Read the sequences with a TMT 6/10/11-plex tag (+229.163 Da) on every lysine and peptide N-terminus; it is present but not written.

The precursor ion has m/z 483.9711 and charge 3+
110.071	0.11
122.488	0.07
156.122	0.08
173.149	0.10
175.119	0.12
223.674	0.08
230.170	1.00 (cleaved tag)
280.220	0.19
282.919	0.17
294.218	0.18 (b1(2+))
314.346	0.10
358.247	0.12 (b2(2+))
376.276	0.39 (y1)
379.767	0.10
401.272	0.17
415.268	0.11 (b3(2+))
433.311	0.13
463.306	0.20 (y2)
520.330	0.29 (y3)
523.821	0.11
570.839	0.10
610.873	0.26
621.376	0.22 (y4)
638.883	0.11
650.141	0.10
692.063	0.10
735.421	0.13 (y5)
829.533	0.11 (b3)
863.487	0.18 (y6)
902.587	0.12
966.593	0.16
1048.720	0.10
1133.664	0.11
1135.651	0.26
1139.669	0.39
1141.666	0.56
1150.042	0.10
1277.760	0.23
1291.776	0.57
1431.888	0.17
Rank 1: KQNTGSK
P(correct): 99%
Also possible: none
PTMs: only the fixed ones; Elemental formula: C54[13C]12H115N14[15N]3O18; Calculated monoisotopic mass: 1448.8920 Da; Precursor error: -0.3 ppm; Bonds covered: 6 of 6; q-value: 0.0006; Protein match: Heterogeneous nuclear ribonucleoprotein U (HNRNPU, A0A8C0Q5X6); Protein's organism: Canis lupus

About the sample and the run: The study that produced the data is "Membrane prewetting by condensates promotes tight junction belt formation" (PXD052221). Organism of origin: Canis lupus familiaris. Recorded for this sample: strain: MDCK-II. The peptides result from digestion with trypsin. Measurements were performed with Orbitrap Fusion Lumos as the instrument.